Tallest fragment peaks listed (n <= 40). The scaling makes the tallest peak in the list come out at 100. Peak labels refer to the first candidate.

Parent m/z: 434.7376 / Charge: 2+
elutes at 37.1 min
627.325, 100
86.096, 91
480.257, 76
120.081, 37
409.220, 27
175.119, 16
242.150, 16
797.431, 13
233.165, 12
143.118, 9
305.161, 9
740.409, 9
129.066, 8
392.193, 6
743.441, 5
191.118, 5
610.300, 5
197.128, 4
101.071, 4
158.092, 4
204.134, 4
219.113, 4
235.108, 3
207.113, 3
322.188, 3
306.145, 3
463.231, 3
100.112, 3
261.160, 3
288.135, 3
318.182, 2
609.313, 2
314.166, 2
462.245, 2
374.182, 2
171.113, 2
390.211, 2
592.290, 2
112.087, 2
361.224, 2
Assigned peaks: 86.096 imm L/I, 101.071 a2, 112.087 imm R-NH3, 120.081 imm F, 129.066 b2, 143.118 internal GL-CO, 158.092 y1-NH3, 171.113 internal GL, 175.119 y1, 191.118 internal FA-CO, 207.113 internal SF-CO, 219.113 internal FA, 233.165 internal LF-CO, 235.108 internal SF, 242.150 b3, 261.160 internal LF, 288.135 internal FAS-H2O, 305.161 y2-NH3, 306.145 internal FAS, 314.166 y5(2+), 318.182 internal GLF, 322.188 y2, 390.211 y7-H2O(2+), 392.193 y3-NH3, 409.220 y3, 462.245 y4-H2O, 463.231 y4-NH3, 480.257 y4, 609.313 y5-H2O, 610.300 y5-NH3, 627.325 y5, 740.409 y6, 797.431 y7
Shortlist:
#1 AGLFASFR 0.99
Mass error: +0.4 ppm | Bonds covered: 7 of 7 | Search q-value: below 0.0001 | Precursor neutral mass: 867.461 Da | Residues the ladder does not order: none

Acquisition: Derived from Prevotella intermedia ATCC 25611 = DSM 20706. Conditions of this sample: strain: ATCC 25611. Digestion was done with trypsin. Run on Orbitrap Fusion Lumos.